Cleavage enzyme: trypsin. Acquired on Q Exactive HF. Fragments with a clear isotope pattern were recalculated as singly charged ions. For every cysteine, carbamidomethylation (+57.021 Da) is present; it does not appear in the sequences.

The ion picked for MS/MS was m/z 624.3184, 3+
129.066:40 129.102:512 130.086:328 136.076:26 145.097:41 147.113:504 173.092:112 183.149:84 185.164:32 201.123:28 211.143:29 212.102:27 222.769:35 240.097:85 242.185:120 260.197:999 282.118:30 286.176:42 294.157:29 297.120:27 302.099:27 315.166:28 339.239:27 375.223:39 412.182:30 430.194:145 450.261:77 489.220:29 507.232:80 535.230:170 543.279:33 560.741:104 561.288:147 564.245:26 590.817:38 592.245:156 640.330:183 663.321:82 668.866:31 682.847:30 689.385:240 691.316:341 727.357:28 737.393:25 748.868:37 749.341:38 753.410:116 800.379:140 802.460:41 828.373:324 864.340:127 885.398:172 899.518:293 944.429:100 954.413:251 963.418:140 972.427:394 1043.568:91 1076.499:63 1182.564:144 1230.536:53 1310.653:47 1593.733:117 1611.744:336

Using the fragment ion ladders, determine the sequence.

At charge 3+, a precursor m/z of 624.3184 gives a neutral mass of 1869.933 Da.

Stepping through the y ions from the C-terminus, beginning from water plus a proton (19.018):
y1 147.113: +128.095 = K
y2 260.197: +113.084 = L/I
y3 375.223: +115.026 = D
y? 561.288: +186.065 = a gap that may be W, or A + D, or E + G (this step gives no order)
y? 689.385: +128.097 = K
y? 802.460: +113.075 = L/I
y? 899.518: +97.058 = P
y? 1043.568: +144.050 = a gap that may be G + S (this step gives no order)
Delta (MH+ - last y): 827.37 = residues not identified by this step

b series from the N-terminal end, starting value H+ (1.007):
b? 240.097: +239.090 = residues not identified by this step
b? 297.120: +57.023 = G
b? 535.230: +238.110 = a gap that may be H + T (this step gives no order)
b? 592.245: +57.015 = G
b? 691.316: +99.071 = V
b? 828.373: +137.057 = H
b? 885.398: +57.025 = G
b? 972.427: +87.029 = S
b? 1182.564: +210.137 = a gap that may be L/I + P (this step gives no order)
b? 1310.653: +128.089 = K
b? 1611.744: +301.091 = a gap that may be D + W (this step gives no order)
The gap from the last b ion to the whole peptide (MH+, less water) is 241.19, which corresponds to a gap that may be K + L/I (this step gives no order)

Together the steps give <gap 239.090>G<gap 238.110>GVHGSPLK<gap 186.065>DLK, with each open stretch written as its mass. L stands for leucine or isoleucine, which have the same mass.

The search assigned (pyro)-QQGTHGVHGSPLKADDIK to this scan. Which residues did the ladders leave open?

239.090 = (pyro)-QQ (calculated 239.091)
238.110 = TH (calculated 238.107)
186.065 = AD (calculated 186.064)
Peptide mass: 1869.933 Da (calculated).

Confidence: confident
Marked peaks:
* 129.10 = y1-H2O
* 130.09 = y1-NH3
* 147.11 = y1
* 183.15 = int. PL-CO
* 211.14 = int. PL
* 212.10 = a2
* 240.10 = b2
* 242.19 = y2-H2O
* 260.20 = y2
* 282.12 = int. HGS
* 294.16 = int. HGV
* 297.12 = b3
* 302.10 = int. ADD
* 315.17 = int. KAD
* 339.24 = int. PLK
* 375.22 = y3
* 430.19 = int. KADD
* 450.26 = y8++
* 507.23 = a5
* 535.23 = b5
* 543.28 = y5-H2O
* 561.29 = y5
* 590.82 = y11++
* 592.25 = b6
* 640.33 = int. PLKADD
* 663.32 = a7
* 668.87 = y13++
* 682.85 = b14-NH3++
* 689.39 = y6
* 691.32 = b7
* 737.39 = y14++
* 748.87 = b15++
* 800.38 = a8
* 802.46 = y7
* 828.37 = b8
* 885.40 = b9
* 899.52 = y8
* 944.43 = a10
* 954.41 = b10-H2O
* 972.43 = b10
* 1043.57 = y10
* 1182.56 = b12
* 1310.65 = b13
* 1593.73 = b16-H2O
* 1611.74 = b16